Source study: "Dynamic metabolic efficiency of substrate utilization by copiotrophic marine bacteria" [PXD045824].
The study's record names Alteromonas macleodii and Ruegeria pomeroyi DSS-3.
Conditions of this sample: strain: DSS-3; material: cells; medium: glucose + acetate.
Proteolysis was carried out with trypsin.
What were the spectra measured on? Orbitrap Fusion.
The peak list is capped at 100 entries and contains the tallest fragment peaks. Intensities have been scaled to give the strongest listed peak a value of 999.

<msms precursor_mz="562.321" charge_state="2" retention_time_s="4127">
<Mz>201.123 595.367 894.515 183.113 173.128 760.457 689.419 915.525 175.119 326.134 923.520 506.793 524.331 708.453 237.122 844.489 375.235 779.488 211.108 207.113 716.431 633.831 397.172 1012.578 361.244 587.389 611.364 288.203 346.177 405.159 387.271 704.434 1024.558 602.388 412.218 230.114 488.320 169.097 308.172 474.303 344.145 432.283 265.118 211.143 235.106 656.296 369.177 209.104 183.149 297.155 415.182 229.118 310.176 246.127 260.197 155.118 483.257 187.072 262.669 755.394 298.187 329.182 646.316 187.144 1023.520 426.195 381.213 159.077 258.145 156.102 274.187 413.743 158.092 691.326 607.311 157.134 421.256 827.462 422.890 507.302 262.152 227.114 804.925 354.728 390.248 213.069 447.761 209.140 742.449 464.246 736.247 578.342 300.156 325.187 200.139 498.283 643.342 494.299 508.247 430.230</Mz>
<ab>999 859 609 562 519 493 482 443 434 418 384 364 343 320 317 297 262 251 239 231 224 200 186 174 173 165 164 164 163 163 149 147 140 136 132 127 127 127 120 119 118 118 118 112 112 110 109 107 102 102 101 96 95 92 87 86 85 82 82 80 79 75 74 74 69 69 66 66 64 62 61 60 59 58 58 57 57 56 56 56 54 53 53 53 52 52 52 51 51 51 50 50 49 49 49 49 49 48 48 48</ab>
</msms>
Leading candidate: VTYASGLATIK, probability 99%
Mods: none | Molecular formula: C51H86N12O16 | Bond coverage: 8 of 10 | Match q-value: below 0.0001 | Protein match: Xanthine dehydrogenase family protein, large subunit (SPOA0414, Q5LKG7) | Residues the ladder does not order: G6-L7, I10-K11
Fragment assignments:
260.197 y2
361.244 y3
432.283 y4
602.388 y6
689.419 y7
760.457 y8
923.520 y9
1024.558 y10
201.123 b2
742.449 y8-H2O
183.113 b2-H2O
346.177 b3-H2O
173.128 a2
258.145 internal-SGL
329.182 internal-ASGL
Probable co-eluting peptide: EVDAIAHVLR, 2+, precursor 561.82. Ions: y1 175.119, b2 229.118, y2 288.203, b3 344.145, y3 387.271, b4 415.182, y4 524.331, y5 595.367, y6 708.453, y7 779.488, y8 894.515